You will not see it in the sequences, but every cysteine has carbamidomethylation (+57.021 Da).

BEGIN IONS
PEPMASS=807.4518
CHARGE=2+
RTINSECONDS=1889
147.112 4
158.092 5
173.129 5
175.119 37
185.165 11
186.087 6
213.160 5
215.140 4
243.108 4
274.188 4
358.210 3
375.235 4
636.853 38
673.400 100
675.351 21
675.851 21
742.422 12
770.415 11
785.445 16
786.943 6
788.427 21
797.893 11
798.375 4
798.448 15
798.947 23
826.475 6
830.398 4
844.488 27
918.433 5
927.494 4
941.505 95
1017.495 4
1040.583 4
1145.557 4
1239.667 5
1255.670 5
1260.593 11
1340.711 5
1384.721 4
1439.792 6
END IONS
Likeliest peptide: VLESQLRN[+0.9840]GQITVR (prob. 99%)
Molecular formula: C68H120N22O23
Calculated monoisotopic mass: 1612.8897 Da
Bonds covered: 7 of 13
Source protein: Phycobilisome rod-core linker polypeptide CpcG (cpcG, P73093)
Location: 65-78
Species: Synechocystis sp.
Neutral mass: 1612.889 Da
Fragment matches: 175.119 y1; 274.188 y2; 375.235 y3; 673.400 y6; 788.427 y7; 636.853 y11++; 213.160 b2; 826.475 b7; 941.505 b8; 1239.667 b11; 1340.711 b12; 1439.792 b13; 158.092 y1-NH3; 358.210 y3-NH3; 770.415 y7-H2O; 927.494 y8-NH3; 1040.583 y9-NH3; 1255.670 y11-NH3; 1384.721 y12-NH3; 185.165 a2; 798.448 prec-H2O++; 798.947 prec-NH3++; 186.087 internal-GQ; 215.140 internal-IT

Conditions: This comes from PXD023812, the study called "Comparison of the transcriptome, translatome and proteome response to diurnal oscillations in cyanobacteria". Sampled organism(s): Synechocystis sp. PCC 6803 substr. GT-I. Recorded for this sample: strain: PCC 6803 substrain GT-I; material: cells; medium: BG-11; setting: turbidostat photobioreactor, artificial day-night light regime, 7% CO2. The proteins underwent trypsin digestion. Acquisition details: instrument Q Exactive HF, fragmentation HCD.